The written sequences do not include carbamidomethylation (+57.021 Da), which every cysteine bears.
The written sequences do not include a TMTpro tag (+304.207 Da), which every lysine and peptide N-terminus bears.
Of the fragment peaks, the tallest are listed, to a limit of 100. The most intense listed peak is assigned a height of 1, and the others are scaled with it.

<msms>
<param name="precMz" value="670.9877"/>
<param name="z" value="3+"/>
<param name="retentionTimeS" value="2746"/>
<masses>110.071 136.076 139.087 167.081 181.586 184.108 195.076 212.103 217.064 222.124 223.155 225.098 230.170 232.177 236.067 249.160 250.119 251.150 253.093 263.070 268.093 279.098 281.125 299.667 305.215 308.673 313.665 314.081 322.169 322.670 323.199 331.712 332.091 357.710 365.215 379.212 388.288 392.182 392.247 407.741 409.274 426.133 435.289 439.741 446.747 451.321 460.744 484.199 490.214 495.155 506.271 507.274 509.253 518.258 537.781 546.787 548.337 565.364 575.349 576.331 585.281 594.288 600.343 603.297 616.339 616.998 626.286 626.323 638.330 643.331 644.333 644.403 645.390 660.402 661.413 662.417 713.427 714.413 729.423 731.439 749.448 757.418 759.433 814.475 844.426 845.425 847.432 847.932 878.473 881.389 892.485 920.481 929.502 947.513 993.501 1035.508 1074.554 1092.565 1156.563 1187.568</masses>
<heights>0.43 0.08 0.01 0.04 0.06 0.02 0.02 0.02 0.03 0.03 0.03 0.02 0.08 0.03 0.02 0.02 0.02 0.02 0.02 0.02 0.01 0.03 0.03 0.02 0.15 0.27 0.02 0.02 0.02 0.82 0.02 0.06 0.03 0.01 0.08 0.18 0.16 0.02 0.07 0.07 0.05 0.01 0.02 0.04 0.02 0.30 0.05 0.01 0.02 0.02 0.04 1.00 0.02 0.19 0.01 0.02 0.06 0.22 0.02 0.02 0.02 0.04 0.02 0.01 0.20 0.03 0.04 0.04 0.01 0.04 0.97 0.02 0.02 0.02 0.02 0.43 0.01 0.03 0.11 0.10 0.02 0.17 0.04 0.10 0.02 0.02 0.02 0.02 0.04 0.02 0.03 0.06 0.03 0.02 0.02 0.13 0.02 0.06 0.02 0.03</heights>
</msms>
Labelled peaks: {"y(1) +K": 451.321, "y(2) +N": 565.364, "y(3) +P": 662.417, "y(3)++": 331.712, "b(1) +S": 392.247, "b(2) +D": 507.274, "b(3) +H": 644.333, "b(3)++": 322.670, "b(4) +I": 757.418, "b(4)++": 379.212, "b(5) +Y": 920.481, "b(5)++": 460.744, "b(6) +D": 1035.508, "b(6)++": 518.258, "y(2)-NH3": 548.337, "y(3)-H2O": 644.403, "y(3)-NH3": 645.390, "y(3)-NH3++": 323.199, "y(4)-H3PO4": 731.439, "y(5)-H3PO4": 878.473, "y(5)-H3PO4++": 439.741, "y(6)-H3PO4": 993.501, "y(7)-H3PO4": 1156.563, "b(3)-H2O": 626.323, "b(3)-H2O++": 313.665, "b(6)-H2O++": 509.253, "b(8)-H3PO4++": 626.286, "a(3)": 616.339, "a(4)": 729.423, "a(5)": 892.485, "p-H3PO4+++": 638.330, "int(PN-CO)": 184.108, "int(PN)": 212.103, "int(HI-CO)": 223.155, "int(DH-CO)": 225.098, "int(HI)": 251.150, "int(DH)": 253.093, "int(DM(+15.99))": 263.070, "int(YD)": 279.098, "int(IYD)": 392.182, "int(YDM(+15.99))": 426.133, "immonium H": 110.071, "immonium Y": 136.076, "whole tag": 305.215}
Top candidate: SDHIYDM(+15.99)S(+79.97)PNK, very strong
Modifications: oxidation on M7 and phosphorylation on S8; Monoisotopic mass: 2009.9415 Da; Intensity explained: 76%; Bond coverage: 9 of 10; Protein: DNA endonuclease activator Ctp1 C-terminal domain-containing protein (PF3D7_1031300, Q8IJ92); Stretches of unproven order: M7-S8

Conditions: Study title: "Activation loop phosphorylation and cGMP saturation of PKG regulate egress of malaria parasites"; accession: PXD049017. Origin (species): Plasmodium falciparum 3D7. Sample details: strain: 3D7; material: schizonts; treatment: compound 2 for 2 h then washout for 15 min; extract: phosphopeptides (SMOAC TiO2 and Fe-NTA), high pH reversed-phase fraction; tmt mix: PKG-GFP control, pkg T695A and pkg T695E lines (rapamycin treated), 3 biological x 2 technical replicates; fraction: 4. The protease here was trypsin. MS/MS on Orbitrap Eclipse, fragmentation by HCD.